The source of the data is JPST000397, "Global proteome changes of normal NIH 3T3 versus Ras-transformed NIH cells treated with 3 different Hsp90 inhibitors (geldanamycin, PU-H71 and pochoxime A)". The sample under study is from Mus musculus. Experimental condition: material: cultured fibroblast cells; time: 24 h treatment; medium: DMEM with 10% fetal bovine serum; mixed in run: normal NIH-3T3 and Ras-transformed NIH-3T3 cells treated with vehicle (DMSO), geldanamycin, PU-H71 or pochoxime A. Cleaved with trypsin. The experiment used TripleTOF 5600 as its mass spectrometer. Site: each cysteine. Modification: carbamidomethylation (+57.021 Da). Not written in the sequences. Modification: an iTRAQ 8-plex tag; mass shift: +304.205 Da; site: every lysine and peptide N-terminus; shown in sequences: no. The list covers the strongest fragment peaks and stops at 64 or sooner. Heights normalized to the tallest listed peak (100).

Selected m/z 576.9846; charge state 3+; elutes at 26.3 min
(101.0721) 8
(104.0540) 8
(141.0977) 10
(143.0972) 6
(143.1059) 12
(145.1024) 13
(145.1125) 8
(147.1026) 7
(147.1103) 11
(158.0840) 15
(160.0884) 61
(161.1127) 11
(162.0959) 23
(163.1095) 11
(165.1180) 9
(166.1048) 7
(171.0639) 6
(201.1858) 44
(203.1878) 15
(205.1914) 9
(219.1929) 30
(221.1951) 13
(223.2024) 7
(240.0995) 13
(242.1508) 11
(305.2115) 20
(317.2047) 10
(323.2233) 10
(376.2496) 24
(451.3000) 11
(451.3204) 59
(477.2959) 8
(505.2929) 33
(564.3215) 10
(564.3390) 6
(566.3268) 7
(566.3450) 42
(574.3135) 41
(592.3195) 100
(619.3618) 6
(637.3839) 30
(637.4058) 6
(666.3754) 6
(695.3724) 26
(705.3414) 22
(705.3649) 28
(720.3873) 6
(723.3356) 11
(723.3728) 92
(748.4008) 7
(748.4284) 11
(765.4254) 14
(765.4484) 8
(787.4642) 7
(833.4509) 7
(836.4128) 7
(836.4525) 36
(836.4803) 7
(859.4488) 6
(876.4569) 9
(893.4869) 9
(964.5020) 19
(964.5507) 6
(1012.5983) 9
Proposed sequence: AESMLQQADK, 99%
Calculated mass: 1727.9337 Da | Backbone bonds with an ion: 9 of 9 | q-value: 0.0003 | Protein: Plastin-3 (Pls3, Q99K51) | Position in protein: 337-346 | Species: Mus musculus | Stretches of unproven order: none
Peak identities: 101.0721 = immonium Q, 104.0540 = immonium M, 242.1508 = int(LQ), 305.2115 = tag ion, 376.2496 = b1, 451.3204 = y1, 477.2959 = a2, 505.2929 = b2, 564.3215 = a3, 566.3450 = y2, 574.3135 = b3-H2O, 592.3195 = b3, 619.3618 = y3-H2O, 637.3839 = y3, 695.3724 = a4, 705.3649 = b4-H2O, 723.3728 = b4, 748.4008 = y4-NH3, 765.4484 = y4, 836.4525 = b5, 876.4569 = y5-NH3, 893.4869 = y5, 964.5020 = b6